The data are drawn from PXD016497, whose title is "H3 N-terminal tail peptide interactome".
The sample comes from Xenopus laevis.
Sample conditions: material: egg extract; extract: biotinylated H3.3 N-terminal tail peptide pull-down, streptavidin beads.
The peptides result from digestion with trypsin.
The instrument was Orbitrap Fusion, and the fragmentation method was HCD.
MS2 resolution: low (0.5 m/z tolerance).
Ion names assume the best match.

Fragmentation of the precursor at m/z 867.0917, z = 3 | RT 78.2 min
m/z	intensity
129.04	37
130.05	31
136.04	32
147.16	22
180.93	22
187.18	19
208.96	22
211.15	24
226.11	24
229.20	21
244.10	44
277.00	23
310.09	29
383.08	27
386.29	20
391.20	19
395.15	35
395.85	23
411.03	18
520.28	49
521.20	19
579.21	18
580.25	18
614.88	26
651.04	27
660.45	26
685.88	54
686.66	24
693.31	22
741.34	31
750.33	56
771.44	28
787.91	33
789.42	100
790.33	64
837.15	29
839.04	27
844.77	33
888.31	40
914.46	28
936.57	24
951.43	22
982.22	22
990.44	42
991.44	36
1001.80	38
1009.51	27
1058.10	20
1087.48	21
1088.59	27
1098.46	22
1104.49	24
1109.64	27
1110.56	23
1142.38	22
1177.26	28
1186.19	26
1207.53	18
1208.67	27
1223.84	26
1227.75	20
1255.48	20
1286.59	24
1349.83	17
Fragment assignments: 129.04 y1-H2O, 136.04 immonium Y, 147.16 y1, 277.00 b2, 310.09 y2, 395.15 y7++, 520.28 y4, 521.20 y4 M+1, 579.21 b5, 685.88 b11++, 741.34 b12-H2O++, 750.33 b12++, 771.44 y7-H2O, 789.42 y7, 790.33 y7 M+1, 888.31 y8, 1001.80 y9, 1009.51 b8-H2O, 1109.64 y19-H2O++, 1142.38 b9, 1255.48 b10
Call: M[Oxidation]ESQSEYRDIDEVIVPTAPLYK, probability 0.99
Matched intensity: 42%